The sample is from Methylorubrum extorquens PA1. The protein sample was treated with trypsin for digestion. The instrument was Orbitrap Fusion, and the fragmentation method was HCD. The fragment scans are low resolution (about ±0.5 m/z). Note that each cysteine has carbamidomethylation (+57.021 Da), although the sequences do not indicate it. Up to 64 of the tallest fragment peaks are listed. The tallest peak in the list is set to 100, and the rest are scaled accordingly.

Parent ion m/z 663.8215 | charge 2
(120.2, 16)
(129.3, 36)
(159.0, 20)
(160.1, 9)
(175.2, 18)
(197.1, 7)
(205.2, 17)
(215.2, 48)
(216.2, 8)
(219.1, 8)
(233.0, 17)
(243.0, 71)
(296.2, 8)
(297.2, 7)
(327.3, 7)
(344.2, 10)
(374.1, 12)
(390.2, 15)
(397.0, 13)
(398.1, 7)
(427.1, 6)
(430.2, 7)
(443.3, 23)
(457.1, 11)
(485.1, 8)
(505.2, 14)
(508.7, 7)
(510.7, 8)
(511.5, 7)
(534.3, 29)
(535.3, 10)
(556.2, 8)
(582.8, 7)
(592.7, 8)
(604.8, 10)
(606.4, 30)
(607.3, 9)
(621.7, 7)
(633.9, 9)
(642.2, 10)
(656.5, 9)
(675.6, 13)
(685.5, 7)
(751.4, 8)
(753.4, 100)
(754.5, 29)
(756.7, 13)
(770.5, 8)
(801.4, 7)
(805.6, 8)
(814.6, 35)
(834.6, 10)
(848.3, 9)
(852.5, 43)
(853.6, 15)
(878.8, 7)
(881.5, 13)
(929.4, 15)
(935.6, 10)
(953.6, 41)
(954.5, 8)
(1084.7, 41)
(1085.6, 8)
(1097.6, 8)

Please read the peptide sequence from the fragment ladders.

For the precursor at m/z 663.8215 in charge state 2+, the neutral mass is 1325.628 Da.

y ladder, starting at 19.018 for water plus a proton, read from the C-terminus:
y1 175.2: +156.2 = R
y3 390.2: +215.0 = a gap (could be K/Q + S, or N + T, in either order)
y4 505.2: +115.0 = D
y5 606.4: +101.2 = T
y6 753.4: +147.0 = F
y7 852.5: +99.1 = V
y8 953.6: +101.1 = T
y9 1084.7: +131.1 = M
Delta mass, final y ion to intact peptide (MH+): 241.9 = a gap (could be E + L/I, or K/Q + N, in either order)

The b series is read from the N-terminus and starts from a proton (1.007):
b2 243.0: +242.0 = a gap (could be E + L/I, or K/Q + N, in either order)
b3 374.1: +131.1 = M

So far the sequence reads [gap 242.0]MTVFTD[gap 215.0]R, with masses in place of the unread parts.

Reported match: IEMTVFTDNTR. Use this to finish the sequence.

IE weighs 242.127, for the gap of 242.0.
NT weighs 215.091, for the gap of 215.0.
Whole peptide: calculated 1325.629 Da, measured 1325.628.

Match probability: 99%
Assigned peaks: 120.2 Imm-F; 175.2 y1; 215.2 a2; 243.0 b2; 374.1 b3; 390.2 y3; 505.2 y4; 606.4 y5; 607.3 y5 13C; 753.4 y6; 754.5 y6 13C; 852.5 y7; 853.6 y7 13C; 953.6 y8; 954.5 y8 13C; 1084.7 y9; 1085.6 y9 13C